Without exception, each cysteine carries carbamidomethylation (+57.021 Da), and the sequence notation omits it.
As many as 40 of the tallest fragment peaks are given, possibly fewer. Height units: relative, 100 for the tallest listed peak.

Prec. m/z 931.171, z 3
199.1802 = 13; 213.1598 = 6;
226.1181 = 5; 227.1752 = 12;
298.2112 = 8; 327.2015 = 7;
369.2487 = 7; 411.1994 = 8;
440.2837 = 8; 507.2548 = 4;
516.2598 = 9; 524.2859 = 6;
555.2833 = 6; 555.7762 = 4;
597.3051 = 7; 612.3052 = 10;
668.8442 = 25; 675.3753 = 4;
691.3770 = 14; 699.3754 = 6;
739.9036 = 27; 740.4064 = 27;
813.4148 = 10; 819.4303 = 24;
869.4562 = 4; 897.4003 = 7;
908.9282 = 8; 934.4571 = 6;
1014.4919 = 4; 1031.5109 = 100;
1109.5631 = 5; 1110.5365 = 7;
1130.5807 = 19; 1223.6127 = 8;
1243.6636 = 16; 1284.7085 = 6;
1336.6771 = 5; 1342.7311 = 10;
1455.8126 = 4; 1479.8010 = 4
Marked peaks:
m/z 675.3753: y6
m/z 819.4303: y8 +GS
m/z 934.4571: y9 +D
m/z 1031.5109: y10 +P
m/z 516.2598: y10^2
m/z 1130.5807: y11 +V
m/z 1243.6636: y12 +I
m/z 1342.7311: y13 +V
m/z 1455.8126: y14 +L
m/z 227.1752: b2 +II
m/z 298.2112: b3 +A
m/z 369.2487: b4 +A
m/z 440.2837: b5 +A
m/z 813.4148: b9
m/z 1109.5631: b12 +PQA
m/z 1223.6127: b13 +N
m/z 1336.6771: b14 +L
m/z 1014.4919: y10-17
m/z 507.2548: y10-18^2
m/z 199.1802: a2
m/z 213.1598: int. LV
m/z 226.1181: int. PQ
m/z 327.2015: int. IAAA
m/z 411.1994: int. NPQA
m/z 524.2859: int. PQANL
Possible identities:
  IIAAASDGNPQANLLVIVPDGSSATIQR, 99%
Theoretical neutral mass: 2790.4876 Da | Matched intensity: 65% | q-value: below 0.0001 | Residues whose order the peaks leave open: S6-N9, P10-A12, G21-S22, S23-R28

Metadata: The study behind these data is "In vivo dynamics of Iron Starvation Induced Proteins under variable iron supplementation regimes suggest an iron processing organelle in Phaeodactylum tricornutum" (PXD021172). Derived from Phaeodactylum tricornutum. Experimental condition: material: cells. Digestion was done with trypsin. Data were collected on Q Exactive Plus.